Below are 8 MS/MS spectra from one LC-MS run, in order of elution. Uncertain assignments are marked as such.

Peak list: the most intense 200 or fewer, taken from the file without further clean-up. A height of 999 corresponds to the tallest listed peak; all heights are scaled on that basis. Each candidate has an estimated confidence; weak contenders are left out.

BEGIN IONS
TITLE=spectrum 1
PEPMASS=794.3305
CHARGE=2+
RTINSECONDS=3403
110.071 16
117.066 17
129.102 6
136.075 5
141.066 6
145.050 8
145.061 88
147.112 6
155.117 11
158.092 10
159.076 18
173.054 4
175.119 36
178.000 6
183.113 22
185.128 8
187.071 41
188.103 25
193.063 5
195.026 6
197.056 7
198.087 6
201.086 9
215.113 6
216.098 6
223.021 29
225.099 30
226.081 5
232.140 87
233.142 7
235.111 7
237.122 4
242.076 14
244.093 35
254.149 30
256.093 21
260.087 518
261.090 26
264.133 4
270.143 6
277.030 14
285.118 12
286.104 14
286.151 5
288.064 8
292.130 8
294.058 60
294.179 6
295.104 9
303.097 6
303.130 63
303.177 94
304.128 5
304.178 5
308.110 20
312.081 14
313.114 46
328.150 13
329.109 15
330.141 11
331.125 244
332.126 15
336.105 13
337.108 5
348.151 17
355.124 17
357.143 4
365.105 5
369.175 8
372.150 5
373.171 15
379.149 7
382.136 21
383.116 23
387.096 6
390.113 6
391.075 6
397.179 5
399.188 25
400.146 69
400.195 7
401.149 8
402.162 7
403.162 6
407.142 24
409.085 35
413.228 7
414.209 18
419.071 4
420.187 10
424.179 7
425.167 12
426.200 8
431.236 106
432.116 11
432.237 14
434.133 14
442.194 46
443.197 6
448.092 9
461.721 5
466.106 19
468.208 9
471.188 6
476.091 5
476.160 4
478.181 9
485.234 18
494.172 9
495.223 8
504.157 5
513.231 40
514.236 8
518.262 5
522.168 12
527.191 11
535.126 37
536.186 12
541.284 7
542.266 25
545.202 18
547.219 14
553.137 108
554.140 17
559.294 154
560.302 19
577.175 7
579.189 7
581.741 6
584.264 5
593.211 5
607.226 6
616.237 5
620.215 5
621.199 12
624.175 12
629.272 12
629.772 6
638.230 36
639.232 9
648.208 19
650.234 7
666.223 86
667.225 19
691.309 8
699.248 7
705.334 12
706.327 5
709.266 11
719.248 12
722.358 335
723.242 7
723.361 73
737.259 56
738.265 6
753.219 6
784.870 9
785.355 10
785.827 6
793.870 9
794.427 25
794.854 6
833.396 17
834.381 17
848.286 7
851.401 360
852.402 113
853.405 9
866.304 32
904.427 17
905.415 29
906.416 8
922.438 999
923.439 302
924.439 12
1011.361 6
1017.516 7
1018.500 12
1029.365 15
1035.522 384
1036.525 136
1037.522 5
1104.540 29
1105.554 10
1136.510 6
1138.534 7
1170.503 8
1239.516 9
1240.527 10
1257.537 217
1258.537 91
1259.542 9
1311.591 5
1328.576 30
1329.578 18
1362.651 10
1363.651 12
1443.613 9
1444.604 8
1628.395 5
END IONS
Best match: unknown
Neutral mass: 1586.646 Da

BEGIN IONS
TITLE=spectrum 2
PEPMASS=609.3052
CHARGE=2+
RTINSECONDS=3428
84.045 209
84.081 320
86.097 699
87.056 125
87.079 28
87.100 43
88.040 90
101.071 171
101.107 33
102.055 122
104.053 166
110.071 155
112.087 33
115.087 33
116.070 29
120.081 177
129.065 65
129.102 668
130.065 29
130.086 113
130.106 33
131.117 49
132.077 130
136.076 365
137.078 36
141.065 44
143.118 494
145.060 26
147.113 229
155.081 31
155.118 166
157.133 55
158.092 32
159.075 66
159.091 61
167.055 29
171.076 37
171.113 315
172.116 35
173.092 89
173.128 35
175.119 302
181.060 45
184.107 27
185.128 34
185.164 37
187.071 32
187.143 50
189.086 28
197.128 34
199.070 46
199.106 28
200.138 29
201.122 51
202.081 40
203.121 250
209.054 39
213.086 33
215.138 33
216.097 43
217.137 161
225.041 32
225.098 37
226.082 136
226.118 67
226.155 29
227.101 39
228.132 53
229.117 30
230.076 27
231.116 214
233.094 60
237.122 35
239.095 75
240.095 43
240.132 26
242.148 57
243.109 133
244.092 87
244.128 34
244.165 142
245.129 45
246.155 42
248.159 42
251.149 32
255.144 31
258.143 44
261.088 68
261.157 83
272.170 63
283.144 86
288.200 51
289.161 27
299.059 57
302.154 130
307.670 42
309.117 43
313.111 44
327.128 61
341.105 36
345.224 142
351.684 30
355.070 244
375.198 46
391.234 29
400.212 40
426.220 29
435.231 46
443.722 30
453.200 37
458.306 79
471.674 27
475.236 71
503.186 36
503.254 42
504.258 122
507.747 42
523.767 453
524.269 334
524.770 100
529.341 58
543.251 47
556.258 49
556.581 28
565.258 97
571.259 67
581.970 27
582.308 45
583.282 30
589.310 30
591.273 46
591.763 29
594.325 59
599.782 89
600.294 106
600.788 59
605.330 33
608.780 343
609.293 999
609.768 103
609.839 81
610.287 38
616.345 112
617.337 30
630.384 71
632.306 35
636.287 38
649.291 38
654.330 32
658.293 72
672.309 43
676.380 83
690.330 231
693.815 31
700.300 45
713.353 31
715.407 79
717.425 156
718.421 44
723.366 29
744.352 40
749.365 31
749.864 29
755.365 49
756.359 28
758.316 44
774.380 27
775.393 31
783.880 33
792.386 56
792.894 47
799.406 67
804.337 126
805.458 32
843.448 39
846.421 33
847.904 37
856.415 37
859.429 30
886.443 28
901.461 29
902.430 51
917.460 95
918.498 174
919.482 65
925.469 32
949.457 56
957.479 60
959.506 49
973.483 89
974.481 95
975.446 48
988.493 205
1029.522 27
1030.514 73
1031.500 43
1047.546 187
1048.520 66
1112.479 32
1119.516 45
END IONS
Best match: MENQVLQEAR
Match probability: 25%
Neutral mass: 1216.596 Da
Peak labels: 175.119: y1 | 246.155: y2 | 375.198: y3 | 503.254: y4 | 616.345: y5 | 715.407: y6 | 261.088: b2 | 503.186: b4 | 158.092: y1-NH3 | 233.094: a2 | 600.294: precursor-H2O++ | 84.045: Imm-E-H2O | 86.097: Imm-L/I | 87.056: Imm-N | 101.071: Imm-Q | 102.055: Imm-E | 104.053: Imm-M | 112.087: Imm-R-NH3 | 87.100: Imm-L/I isotope

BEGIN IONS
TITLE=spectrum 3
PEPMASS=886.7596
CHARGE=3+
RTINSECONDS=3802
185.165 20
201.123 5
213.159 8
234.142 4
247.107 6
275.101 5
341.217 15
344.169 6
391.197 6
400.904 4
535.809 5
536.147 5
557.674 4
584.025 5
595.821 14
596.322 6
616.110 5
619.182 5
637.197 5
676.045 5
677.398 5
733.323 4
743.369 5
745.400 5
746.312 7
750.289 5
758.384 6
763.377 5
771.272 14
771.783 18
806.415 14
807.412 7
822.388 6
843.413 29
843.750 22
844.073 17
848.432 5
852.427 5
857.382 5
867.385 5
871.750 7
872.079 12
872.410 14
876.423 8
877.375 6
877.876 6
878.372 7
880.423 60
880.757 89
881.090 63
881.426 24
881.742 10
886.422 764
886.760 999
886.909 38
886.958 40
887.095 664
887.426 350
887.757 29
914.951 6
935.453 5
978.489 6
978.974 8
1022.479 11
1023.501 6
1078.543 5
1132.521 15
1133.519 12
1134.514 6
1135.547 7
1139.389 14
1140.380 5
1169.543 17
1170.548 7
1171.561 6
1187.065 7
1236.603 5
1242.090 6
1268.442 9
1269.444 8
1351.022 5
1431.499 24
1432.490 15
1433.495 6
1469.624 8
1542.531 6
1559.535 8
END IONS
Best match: no reliable match
Neutral mass: 2657.257 Da

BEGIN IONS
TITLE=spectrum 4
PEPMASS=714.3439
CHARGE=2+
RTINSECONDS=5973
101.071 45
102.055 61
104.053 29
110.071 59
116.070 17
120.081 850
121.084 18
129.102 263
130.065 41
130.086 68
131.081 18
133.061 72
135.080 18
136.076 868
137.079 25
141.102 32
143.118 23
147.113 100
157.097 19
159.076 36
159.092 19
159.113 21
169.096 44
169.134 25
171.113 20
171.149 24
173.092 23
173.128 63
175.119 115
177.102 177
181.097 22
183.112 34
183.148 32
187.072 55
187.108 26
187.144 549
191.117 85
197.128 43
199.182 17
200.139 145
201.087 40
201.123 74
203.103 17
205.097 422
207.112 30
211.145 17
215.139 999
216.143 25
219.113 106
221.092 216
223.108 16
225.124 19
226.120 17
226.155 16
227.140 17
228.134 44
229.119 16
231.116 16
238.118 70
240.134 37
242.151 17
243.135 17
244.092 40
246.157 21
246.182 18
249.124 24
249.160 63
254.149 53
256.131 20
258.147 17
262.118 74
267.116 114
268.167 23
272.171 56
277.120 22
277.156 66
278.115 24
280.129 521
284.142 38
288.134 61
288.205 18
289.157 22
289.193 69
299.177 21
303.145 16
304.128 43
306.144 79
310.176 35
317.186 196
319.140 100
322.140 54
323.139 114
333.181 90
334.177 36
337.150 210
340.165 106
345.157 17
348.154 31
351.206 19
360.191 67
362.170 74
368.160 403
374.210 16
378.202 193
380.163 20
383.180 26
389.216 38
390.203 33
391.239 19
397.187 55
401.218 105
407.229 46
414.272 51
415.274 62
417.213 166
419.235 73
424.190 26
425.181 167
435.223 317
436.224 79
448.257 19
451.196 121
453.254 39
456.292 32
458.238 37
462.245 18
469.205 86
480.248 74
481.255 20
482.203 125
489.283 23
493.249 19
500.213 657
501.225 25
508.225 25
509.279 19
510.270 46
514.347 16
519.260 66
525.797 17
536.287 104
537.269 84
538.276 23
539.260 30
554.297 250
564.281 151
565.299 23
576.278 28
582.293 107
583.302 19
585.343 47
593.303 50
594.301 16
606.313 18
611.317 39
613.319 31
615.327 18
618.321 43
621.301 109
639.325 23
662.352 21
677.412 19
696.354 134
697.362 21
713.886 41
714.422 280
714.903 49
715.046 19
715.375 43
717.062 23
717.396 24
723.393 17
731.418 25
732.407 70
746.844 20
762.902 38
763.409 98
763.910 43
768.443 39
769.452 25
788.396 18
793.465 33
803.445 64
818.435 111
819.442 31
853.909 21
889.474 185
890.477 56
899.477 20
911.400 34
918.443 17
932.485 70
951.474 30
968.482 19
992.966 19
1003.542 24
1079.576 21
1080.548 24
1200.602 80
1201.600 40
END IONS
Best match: none found
Neutral mass: 1426.673 Da

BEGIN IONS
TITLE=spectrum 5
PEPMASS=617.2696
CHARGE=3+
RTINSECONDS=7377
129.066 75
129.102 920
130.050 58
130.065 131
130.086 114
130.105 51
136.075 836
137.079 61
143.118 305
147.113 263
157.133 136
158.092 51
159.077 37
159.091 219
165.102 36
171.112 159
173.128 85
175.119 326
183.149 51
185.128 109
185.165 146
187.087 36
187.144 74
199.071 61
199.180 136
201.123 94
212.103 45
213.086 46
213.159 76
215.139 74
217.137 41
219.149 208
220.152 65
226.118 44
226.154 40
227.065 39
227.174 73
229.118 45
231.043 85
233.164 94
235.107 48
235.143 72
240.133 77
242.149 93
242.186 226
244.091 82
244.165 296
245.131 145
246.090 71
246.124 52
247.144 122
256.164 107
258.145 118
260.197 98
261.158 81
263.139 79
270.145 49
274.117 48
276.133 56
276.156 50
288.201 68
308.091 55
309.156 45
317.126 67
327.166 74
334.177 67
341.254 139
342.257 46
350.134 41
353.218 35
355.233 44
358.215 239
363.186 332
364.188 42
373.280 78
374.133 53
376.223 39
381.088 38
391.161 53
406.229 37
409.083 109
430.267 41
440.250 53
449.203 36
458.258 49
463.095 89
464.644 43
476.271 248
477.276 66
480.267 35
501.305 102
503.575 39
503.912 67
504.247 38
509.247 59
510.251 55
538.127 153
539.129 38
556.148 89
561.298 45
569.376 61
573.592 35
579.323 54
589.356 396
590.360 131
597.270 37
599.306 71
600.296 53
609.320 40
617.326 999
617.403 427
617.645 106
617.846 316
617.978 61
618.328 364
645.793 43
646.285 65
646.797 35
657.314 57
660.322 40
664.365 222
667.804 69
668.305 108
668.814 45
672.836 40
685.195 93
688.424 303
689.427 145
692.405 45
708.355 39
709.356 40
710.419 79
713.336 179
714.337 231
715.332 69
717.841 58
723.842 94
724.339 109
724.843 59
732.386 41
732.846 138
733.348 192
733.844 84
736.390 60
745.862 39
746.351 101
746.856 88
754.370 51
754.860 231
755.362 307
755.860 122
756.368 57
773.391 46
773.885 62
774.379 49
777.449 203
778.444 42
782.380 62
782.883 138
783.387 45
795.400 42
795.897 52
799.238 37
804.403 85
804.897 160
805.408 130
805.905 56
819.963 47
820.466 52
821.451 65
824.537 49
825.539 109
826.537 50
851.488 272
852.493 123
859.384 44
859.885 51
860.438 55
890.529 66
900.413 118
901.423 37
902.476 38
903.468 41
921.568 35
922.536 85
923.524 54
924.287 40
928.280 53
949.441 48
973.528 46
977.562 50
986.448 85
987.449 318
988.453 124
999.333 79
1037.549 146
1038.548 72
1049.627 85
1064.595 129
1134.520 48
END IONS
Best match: none found
Neutral mass: 1848.787 Da
A peptide near this m/z would explain some peaks: GLSSLLYGSIPK [z=2] - 147.113: y1 | 171.112: b2 | 244.165: y2 | 258.145: b3 | 458.258: b5 | 501.305: y5 | 664.365: y6 | 777.449: y7 | 890.529: y8 | 977.562: y9 | 1064.595: y10

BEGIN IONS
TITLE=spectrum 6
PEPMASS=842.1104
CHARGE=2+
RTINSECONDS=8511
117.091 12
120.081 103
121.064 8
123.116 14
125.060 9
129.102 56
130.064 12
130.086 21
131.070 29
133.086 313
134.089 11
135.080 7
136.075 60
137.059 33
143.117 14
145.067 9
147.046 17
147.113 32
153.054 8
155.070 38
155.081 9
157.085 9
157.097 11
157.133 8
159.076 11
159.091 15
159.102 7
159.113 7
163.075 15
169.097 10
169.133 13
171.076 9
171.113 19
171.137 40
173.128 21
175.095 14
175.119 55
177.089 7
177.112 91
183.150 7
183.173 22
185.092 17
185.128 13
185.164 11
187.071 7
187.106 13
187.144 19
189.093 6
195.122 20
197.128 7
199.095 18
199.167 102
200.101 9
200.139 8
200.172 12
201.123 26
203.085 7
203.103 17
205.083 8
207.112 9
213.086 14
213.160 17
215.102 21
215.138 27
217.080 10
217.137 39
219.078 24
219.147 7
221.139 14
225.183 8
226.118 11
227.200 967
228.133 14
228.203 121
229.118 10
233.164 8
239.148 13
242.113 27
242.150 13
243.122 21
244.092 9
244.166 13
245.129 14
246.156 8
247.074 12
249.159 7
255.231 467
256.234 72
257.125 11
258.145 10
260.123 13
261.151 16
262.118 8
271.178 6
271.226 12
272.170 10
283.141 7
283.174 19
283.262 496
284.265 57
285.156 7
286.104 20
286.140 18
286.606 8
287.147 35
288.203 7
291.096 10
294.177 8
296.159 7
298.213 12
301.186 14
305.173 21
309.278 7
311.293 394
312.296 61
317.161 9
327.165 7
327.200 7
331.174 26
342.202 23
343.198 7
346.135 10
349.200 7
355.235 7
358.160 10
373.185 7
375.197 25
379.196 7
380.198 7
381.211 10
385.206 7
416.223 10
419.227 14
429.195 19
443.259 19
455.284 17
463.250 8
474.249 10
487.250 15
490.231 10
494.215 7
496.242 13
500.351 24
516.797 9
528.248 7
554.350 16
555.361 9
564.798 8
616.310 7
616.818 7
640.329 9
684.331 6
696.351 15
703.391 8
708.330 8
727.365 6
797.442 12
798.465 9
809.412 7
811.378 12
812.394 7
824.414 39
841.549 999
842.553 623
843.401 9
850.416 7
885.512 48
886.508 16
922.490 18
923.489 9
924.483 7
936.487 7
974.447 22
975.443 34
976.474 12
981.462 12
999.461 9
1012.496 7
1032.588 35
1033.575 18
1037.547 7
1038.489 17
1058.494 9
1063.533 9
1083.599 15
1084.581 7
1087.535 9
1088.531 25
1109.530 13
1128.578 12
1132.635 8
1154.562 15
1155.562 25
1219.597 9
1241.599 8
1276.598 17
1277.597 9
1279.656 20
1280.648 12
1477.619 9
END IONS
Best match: not identified
Neutral mass: 1682.206 Da

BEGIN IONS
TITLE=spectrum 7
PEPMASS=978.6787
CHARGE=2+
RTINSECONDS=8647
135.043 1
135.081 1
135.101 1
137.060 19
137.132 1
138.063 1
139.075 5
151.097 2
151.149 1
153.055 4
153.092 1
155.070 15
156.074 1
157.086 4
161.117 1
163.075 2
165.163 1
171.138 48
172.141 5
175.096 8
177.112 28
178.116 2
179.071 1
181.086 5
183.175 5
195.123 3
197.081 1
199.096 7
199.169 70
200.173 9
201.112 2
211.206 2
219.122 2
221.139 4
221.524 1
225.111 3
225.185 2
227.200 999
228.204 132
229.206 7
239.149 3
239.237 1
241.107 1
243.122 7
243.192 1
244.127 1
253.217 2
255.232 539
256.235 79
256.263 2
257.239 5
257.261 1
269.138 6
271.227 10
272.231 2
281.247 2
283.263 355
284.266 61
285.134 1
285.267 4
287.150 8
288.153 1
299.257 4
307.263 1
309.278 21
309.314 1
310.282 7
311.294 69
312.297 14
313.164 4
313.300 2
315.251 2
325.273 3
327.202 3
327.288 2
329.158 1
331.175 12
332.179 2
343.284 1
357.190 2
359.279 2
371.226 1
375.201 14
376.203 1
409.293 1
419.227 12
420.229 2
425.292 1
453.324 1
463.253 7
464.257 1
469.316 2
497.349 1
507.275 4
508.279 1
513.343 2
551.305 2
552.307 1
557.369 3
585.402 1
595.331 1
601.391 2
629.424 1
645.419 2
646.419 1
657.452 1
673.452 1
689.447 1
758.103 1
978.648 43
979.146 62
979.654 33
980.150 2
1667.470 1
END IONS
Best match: none found
Neutral mass: 1955.343 Da

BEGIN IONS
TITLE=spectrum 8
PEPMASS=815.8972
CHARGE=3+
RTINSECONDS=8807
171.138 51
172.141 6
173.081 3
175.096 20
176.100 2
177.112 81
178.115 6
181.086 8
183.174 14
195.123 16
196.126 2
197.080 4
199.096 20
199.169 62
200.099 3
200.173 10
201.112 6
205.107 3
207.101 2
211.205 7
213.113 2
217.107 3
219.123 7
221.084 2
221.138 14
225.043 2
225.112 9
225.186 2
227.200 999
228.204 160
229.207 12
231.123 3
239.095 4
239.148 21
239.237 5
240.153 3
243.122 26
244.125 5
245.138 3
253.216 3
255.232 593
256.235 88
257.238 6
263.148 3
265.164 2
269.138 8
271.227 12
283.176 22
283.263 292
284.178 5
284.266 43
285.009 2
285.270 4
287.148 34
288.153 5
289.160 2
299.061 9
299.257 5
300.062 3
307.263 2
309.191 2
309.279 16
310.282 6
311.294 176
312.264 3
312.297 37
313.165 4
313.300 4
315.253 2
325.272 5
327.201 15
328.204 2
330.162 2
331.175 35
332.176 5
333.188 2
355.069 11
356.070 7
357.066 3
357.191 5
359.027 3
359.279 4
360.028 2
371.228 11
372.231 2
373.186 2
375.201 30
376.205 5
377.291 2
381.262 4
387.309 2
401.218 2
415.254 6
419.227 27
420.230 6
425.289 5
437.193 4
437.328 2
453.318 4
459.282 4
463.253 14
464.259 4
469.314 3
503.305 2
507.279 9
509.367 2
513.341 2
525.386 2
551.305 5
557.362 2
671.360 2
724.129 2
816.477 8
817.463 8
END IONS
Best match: not identified
Neutral mass: 2444.670 Da

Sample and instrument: Species in the dataset: Homo sapiens and Mus musculus. Protein digestion was performed with trypsin. Measurements were performed with Q Exactive as the instrument.